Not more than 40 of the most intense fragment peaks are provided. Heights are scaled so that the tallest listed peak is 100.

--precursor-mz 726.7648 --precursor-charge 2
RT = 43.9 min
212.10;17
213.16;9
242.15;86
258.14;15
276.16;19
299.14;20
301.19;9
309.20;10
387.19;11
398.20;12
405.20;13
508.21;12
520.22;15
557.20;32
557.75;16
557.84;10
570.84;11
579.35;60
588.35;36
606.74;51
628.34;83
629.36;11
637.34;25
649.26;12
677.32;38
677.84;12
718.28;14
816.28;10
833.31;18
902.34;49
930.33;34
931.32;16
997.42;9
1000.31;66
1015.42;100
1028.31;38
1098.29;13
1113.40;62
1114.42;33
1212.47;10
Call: AAVLS(ph)DS(ph)EDEEK
Certainty: confident
Could also be: none close
Modified residues: phosphorylation on S5 and phosphorylation on S7 | Chemical formula: C52H87N13O31P2 | Calculated monoisotopic mass: 1451.5106 Da | Bonds covered: 7 of 11 | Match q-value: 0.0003 | From protein: Protein IWS1 homolog (IWS1, Q96ST2) | Position in protein: 394-405 | Measured neutral mass: 1451.515 Da | Order not shown by the fragments: A1-V3, S5-D6, E11-K12
Ions assigned:
242.15 → b3+
258.14 → y2-H2O+
276.16 → y2+
387.19 → y3-H2O+
405.20 → y3+
520.22 → y4+
557.20 → y9-H3PO4++
606.74 → y10-H3PO4++
649.26 → y5+
718.28 → y6-H3PO4+
816.28 → y6+
833.31 → y7-H3PO4+
1000.31 → y8-H3PO4+
1098.29 → y8+
1113.40 → y9-H3PO4+
1212.47 → y10-H3PO4+

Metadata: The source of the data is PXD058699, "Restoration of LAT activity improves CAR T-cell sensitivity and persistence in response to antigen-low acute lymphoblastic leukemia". Sample: Homo sapiens. The digesting enzyme was trypsin. The instrument in this experiment was Q Exactive HF-X; ions were fragmented by HCD.